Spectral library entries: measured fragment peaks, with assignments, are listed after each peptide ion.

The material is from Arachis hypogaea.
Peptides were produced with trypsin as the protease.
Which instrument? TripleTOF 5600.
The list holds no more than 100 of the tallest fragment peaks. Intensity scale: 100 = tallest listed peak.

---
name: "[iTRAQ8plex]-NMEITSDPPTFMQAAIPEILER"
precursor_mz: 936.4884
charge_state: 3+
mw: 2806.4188
data:
  136.077: 6
  141.101: 6
  145.101: 5
  159.099: 6
  163.107: 7
  171.112: 6  # int. PT-28
  175.120: 23  # y1
  181.099: 10
  195.112: 7  # int. PP
  199.107: 11  # int. PT
  200.104: 7  # int. QA
  201.183: 10
  203.120: 8
  215.143: 5
  219.196: 9
  227.103: 28  # int. PE
  243.139: 6
  255.086: 6
  259.095: 10
  260.104: 8  # int. MQ
  278.153: 40
  296.155: 15
  304.166: 5  # y2
  314.139: 6
  331.145: 5  # int. MQA
  340.185: 25  # int. IPE
  357.190: 5
  385.213: 6
  397.221: 5
  415.245: 4
  417.251: 5  # y3
  419.254: 31  # b1
  425.215: 5
  443.224: 5
  447.242: 4
  451.312: 8
  522.309: 5  # a2
  530.331: 14  # y4
  530.347: 11
  550.277: 5
  550.299: 11  # b2
  574.265: 6  # int. PPTFM
  582.310: 5  # int. PEILE
  591.305: 6
  605.268: 6
  651.334: 5  # a3
  651.364: 5
  661.402: 5
  661.426: 6
  679.316: 23
  679.341: 42  # b3
  679.361: 7
  702.323: 8  # int. PPTFMQ
  702.352: 5
  739.399: 9  # y6-17
  756.420: 100  # y6
  757.443: 12
  764.412: 6
  773.346: 5
  774.489: 5
  792.411: 21  # b4
  792.438: 10
  856.962: 5  # y15^2+
  865.479: 5  # a5
  869.479: 11
  869.498: 18  # y7
  869.521: 18
  875.446: 7  # b5-18
  887.583: 8
  887.613: 4
  893.455: 6
  893.477: 4  # b5
  893.512: 7
  940.501: 5
  940.528: 27  # y8
  940.573: 27
  942.553: 5
  963.512: 6
  980.524: 9
  1011.569: 50  # y9
  1011.634: 6
  1077.480: 6
  1078.466: 7
  1078.515: 8  # b7-17
  1094.558: 4
  1095.452: 7
  1095.508: 76
  1095.530: 76  # b7
  1095.563: 47
  1122.633: 9  # y10-17
  1139.600: 8
  1139.641: 14  # y10
  1139.668: 13
  1192.573: 5
  1192.581: 6  # b8
  1270.676: 8  # y11
  1371.672: 4
  1372.638: 5
  1537.723: 6  # b11
  1713.897: 9
Confidence in the match: 0.99

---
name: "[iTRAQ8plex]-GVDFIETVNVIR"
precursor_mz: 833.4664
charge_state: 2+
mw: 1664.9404
data:
  141.098: 5
  143.100: 3
  143.111: 2
  145.100: 3
  175.122: 5  # y1
  201.183: 6
  203.186: 4
  219.202: 4
  221.195: 3
  259.094: 5
  288.204: 3  # y2
  305.215: 6  # tag ion
  326.156: 2
  328.156: 2
  358.159: 2
  362.234: 4  # b1
  418.280: 2
  418.295: 4
  419.243: 2
  419.306: 2
  420.242: 3
  433.309: 4  # a2
  436.253: 5
  441.206: 2
  451.321: 9
  461.307: 4  # b2
  498.244: 2
  501.317: 2  # y4
  502.230: 2
  505.220: 2
  517.359: 3
  535.284: 2
  538.354: 2
  576.319: 7  # b3
  576.348: 2
  625.351: 2
  643.263: 2
  645.412: 5
  660.407: 3
  687.325: 2
  701.416: 4
  701.460: 2
  704.431: 3
  723.388: 3  # b4
  759.496: 2
  775.461: 2
  784.437: 2
  815.448: 2
  824.463: 4  # parent-18^2+
  827.460: 2
  830.476: 4  # y7
  836.464: 3
  908.465: 2
  914.503: 2
  930.530: 2
  941.547: 3
  943.504: 2
  949.526: 2
  965.495: 3
  974.521: 2
  1034.509: 2
  1073.584: 2  # y9-17
  1090.615: 8  # y9
  1090.661: 2
  1091.601: 4
  1111.540: 3
  1130.621: 2
  1147.586: 3
  1200.609: 2
  1205.604: 2
  1205.660: 5  # y10
  1206.639: 3
  1216.626: 2
  1217.652: 4
  1218.634: 2
  1218.681: 3
  1229.645: 2
  1246.647: 3
  1246.692: 3
  1247.672: 4
  1248.648: 2
  1277.743: 2
  1304.698: 2  # y11
  1348.708: 3
  1359.729: 2
  1360.764: 2  # b10-18
  1361.690: 5
  1361.739: 7  # b10-17
  1361.791: 6
  1362.713: 3
  1362.760: 2
  1445.759: 2
  1447.680: 3
  1447.778: 4
  1462.220: 2
  1645.903: 2
  1663.896: 18
  1663.947: 17
  1663.995: 4
  1665.933: 100
Confidence in the match: 0.99

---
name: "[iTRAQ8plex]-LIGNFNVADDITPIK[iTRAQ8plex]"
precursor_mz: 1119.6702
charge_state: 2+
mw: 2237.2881
data:
  141.097: 1
  143.101: 3
  145.110: 2
  147.112: 1
  201.178: 3
  201.191: 1
  203.183: 2
  219.195: 4
  221.202: 1
  223.203: 1
  255.089: 1
  288.201: 2
  304.217: 2
  305.211: 4  # tag ion
  365.200: 1
  390.292: 2
  404.264: 2
  404.287: 2
  418.274: 1
  418.293: 11  # b1
  451.309: 9  # y1
  451.334: 1
  503.380: 2  # a2
  517.357: 1
  531.366: 2
  531.385: 4  # b2
  549.365: 1
  588.411: 2  # b3
  645.343: 1
  660.421: 1
  661.442: 11
  661.465: 6  # y3
  702.428: 2
  702.451: 1  # b4
  762.467: 1
  762.503: 4  # y4
  782.929: 1
  821.496: 1
  849.489: 1
  849.544: 1
  875.553: 1
  875.581: 3  # y5
  875.621: 2
  963.533: 4
  963.566: 1  # b6
  990.587: 1
  990.622: 2  # y6
  1017.606: 1
  1034.631: 2  # a7
  1062.614: 5  # b7
  1097.641: 1
  1105.679: 1
  1110.617: 3
  1111.143: 3  # parent-17^2+
  1133.638: 2
  1134.663: 2
  1176.707: 2
  1248.665: 2
  1248.708: 2  # b9
  1363.653: 1
  1363.710: 4  # b10
  1363.760: 4
  1389.826: 1
  1399.811: 2
  1400.777: 2
  1461.236: 1
  1476.795: 2  # b11
  1477.763: 1
  1555.850: 3
  1803.015: 3  # y14-18
  2238.283: 100
Confidence in the match: 0.99